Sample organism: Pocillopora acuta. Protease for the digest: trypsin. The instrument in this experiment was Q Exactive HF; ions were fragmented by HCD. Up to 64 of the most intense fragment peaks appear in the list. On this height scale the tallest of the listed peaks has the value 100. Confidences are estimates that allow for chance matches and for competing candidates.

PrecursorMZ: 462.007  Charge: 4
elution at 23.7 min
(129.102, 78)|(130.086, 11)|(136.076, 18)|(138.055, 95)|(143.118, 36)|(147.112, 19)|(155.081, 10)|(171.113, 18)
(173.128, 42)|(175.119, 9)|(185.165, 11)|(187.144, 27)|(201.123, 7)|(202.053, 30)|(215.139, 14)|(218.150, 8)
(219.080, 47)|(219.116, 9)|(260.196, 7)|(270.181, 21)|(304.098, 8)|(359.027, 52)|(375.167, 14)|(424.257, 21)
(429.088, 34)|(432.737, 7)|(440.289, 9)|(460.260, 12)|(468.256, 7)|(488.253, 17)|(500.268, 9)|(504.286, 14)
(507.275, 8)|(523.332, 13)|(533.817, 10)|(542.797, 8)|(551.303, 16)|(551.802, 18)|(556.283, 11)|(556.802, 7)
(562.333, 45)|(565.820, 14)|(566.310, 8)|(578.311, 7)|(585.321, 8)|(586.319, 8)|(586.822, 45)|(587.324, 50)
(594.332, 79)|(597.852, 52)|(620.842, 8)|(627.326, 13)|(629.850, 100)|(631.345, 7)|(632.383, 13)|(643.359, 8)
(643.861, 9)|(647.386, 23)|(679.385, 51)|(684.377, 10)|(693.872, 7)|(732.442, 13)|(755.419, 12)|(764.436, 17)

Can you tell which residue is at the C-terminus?
K (lysine).

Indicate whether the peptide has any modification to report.
Yes, the peptide carries oxidation on M2 and oxidation on M16.

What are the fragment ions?
147.112: y1 +K
260.196: y2 +L
504.286: y4 +PM[Oxidation]
632.383: y5 +K
565.820: y10++
594.332: y11++ +G
629.850: y12++ +A
679.385: y13++ +V
764.436: y15++ +GI
219.080: b2 +AM[Oxidation]
375.167: b4 +VG
488.253: b5 +I
587.324: b6 +V
129.102: y1-H2O
130.086: y1-NH3
440.289: y4-CH4SO
562.333: y11-CH4SO++
585.321: y11-H2O++
597.852: y12-CH4SO++
620.842: y12-H2O++
647.386: y13-CH4SO++
732.442: y15-CH4SO++
155.081: b2-CH4SO
424.257: b5-CH4SO
460.260: a5
270.181: internal-VGI

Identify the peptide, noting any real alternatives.
AM[Oxidation]VGIVAGGGRIDKPM[Oxidation]LK [99%]

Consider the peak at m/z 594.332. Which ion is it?
The ion observed at m/z 594.332 is y11++. It represents the last 11 residues (GGGRIDKPMLK), charge 2+.

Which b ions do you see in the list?
b2, b4, b5 and b6.

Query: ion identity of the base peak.
The signal at m/z 629.850 is annotated y12++: the last 12 residues (AGGGRIDKPMLK), charge 2+.

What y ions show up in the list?
y1, y2, y4, y5, y10, y11, y12, y13 and y15.